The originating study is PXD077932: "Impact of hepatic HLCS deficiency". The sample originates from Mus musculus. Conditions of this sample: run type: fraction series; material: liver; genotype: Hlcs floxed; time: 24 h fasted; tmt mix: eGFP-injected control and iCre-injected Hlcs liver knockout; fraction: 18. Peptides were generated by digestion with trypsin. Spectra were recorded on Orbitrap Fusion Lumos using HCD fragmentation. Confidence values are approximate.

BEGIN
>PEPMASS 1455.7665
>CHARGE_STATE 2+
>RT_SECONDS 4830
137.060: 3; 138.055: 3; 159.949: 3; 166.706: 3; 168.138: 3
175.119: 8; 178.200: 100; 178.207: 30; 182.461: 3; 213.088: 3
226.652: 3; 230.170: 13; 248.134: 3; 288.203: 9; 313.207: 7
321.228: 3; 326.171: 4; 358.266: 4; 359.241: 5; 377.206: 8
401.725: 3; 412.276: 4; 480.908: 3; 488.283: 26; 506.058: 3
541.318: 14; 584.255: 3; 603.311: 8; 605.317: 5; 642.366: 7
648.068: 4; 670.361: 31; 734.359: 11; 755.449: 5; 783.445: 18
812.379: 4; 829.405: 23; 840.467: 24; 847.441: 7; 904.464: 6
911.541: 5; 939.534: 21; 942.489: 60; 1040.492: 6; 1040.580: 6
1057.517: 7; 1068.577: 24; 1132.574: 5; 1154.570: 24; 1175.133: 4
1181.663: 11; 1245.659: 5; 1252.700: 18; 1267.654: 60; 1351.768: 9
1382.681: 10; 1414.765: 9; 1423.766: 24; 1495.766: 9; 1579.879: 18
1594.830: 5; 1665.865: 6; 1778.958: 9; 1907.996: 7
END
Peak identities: 175.119 y1 +R; 359.241 y3 +LA; 488.283 y4 +E; 603.311 y5 +D; 829.405 y7 +PE; 942.489 y8 +L; 1057.517 y9 +D; 1154.570 y10 +P; 1267.654 y11 +L; 1382.681 y12 +D; 1495.766 y13 +L; 1594.830 y14 +V; 1665.865 y15 +A; 1778.958 y16 +L; 1907.996 y17 +E; 377.206 b1 +(+229.16)-M(+15.99); 605.317 b3 +VE; 734.359 b4 +E; 847.441 b5 +I; 904.464 b6 +G; 1132.574 b8 +VE; 1245.659 b9 +L; 812.379 y7-NH3; 1040.492 y9-NH3; 412.276 b2-CH4SO; 541.318 b3-CH4SO; 670.361 b4-CH4SO; 783.445 b5-CH4SO; 840.467 b6-CH4SO; 939.534 b7-CH4SO; 1068.577 b8-CH4SO; 1181.663 b9-CH4SO; 1252.700 b10-CH4SO; 1351.768 b11-CH4SO; 1579.879 b13-CH4SO; 1423.766 prec-CH4SO 2+; 213.088 internal PD; 326.171 internal DLP; 584.255 internal PEDEL; 230.170 cleaved tag
ID: (+229.16)-M(+15.99)VEEIGVELAVLDLPDLPEDELAR
Estimated confidence: 0.99
Modifications: a TMT 6/10/11-plex tag on the N-terminus and oxidation on M1; Elemental formula: C125[13C]4H213N28[15N]O44S; Error: +1.3 ppm; Intensity explained: 72%; Backbone bonds with an ion: 20 of 23; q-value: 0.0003; Observed mass: 2909.518 Da